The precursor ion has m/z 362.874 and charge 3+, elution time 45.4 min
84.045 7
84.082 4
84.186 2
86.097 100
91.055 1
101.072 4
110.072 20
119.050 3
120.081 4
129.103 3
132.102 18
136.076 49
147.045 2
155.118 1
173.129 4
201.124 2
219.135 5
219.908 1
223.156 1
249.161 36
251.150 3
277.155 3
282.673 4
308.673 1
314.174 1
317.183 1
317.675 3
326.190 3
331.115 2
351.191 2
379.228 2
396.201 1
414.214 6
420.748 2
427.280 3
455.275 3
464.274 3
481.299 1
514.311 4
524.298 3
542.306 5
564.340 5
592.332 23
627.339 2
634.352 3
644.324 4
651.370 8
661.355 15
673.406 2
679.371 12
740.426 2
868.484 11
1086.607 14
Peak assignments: [(132.10, "y_1+"), (219.14, "y_2+"), (673.41, "y_6+"), (277.16, "b_2+"), (414.21, "b_3+"), (627.34, "b_5+"), (314.17, "b_5++"), (740.43, "b_6+"), (868.48, "b_7+"), (201.12, "y_2-H2O+"), (396.20, "b_3-H2O+"), (249.16, "a_2+"), (1086.61, "parent+"), (223.16, "int. IH-CO"), (251.15, "int. IH"), (351.19, "int. HGR"), (455.28, "int. GRLQ"), (464.27, "int. IHGR"), (84.05, "imm. Q-NH3"), (86.10, "imm. L/I"), (101.07, "imm. Q"), (110.07, "imm. H"), (136.08, "imm. Y")]
Match: YIHGRLQSL (firm, 99%)
Chemical formula: C49H79N15O13
Bonds covered: 6 of 8
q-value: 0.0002
Order not fixed by the main ion series: Y1-I2, G4-R5

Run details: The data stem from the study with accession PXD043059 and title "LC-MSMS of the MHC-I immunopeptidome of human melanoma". The sample originates from Homo sapiens. Note that the peptides were measured with no protease digestion. Spectrometer: orbitrap.